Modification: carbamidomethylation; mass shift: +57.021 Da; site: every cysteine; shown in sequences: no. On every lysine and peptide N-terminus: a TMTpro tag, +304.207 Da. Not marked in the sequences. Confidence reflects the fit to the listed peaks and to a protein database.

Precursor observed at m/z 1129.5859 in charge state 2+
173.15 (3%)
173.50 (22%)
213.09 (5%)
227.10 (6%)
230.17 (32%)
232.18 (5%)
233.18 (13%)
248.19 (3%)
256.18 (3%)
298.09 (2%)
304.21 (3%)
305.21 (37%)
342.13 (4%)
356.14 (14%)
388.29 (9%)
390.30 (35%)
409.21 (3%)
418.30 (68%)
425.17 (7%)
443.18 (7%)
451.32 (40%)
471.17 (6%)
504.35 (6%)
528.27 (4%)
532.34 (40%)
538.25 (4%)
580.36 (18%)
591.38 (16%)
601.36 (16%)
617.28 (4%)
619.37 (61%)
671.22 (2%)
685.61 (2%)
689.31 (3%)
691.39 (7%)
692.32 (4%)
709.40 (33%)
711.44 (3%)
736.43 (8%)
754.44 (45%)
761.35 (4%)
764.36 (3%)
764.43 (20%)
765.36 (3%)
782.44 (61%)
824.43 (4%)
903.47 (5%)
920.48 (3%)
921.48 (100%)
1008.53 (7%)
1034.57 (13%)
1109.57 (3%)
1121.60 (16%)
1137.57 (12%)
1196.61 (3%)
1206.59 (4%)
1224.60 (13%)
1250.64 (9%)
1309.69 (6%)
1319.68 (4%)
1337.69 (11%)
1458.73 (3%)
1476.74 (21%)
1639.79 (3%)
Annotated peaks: 451.32 (y1 +K) | 580.36 (y2 +E) | 709.40 (y3 +E) | 824.43 (y4 +D) | 921.48 (y5 +P) | 1034.57 (y6 +L) | 1121.60 (y7 +S) | 1250.64 (y8 +E) | 1476.74 (y10 +PE) | 1639.79 (y11 +Y) | 418.30 (b1 +I) | 532.34 (b2 +N) | 619.37 (b3 +S) | 782.44 (b4 +Y) | 1008.53 (b6 +PE) | 1137.57 (b7 +E) | 1224.60 (b8 +S) | 1337.69 (b9 +L) | 691.39 (y3-H2O) | 903.47 (y5-H2O) | 1458.73 (y10-H2O) | 601.36 (b3-H2O) | 764.43 (b4-H2O) | 1206.59 (b8-H2O) | 1319.68 (b9-H2O) | 390.30 (a1) | 504.35 (a2) | 591.38 (a3) | 754.44 (a4) | 1109.57 (a7) | 1196.61 (a8) | 1309.69 (a9) | 213.09 (int(PD)) | 227.10 (int(PE)) | 342.13 (int(PDE)) | 356.14 (int(PEE)) | 443.18 (int(PEES)) | 471.17 (int(PDEE)) | 305.21 (whole tag)
Top candidate: INSYPEESLPDEEK (99%)
Elemental formula: C87[13C]14H158N18[15N]4O35; Monoisotopic mass: 2257.1611 Da; Bond coverage: 12 of 13; Source protein: Mitogen-activated protein kinase kinase kinase kinase (Map4k5, A0A8I6AJ75); Protein positions: 398-411; Residues the ladder does not order: P5-E6

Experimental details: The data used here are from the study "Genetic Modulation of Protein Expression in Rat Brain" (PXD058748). The material is from Rattus norvegicus. Sample conditions: material: whole brain. Digested with trypsin. The measurements used Orbitrap Fusion as the mass spectrometer and HCD for fragmentation.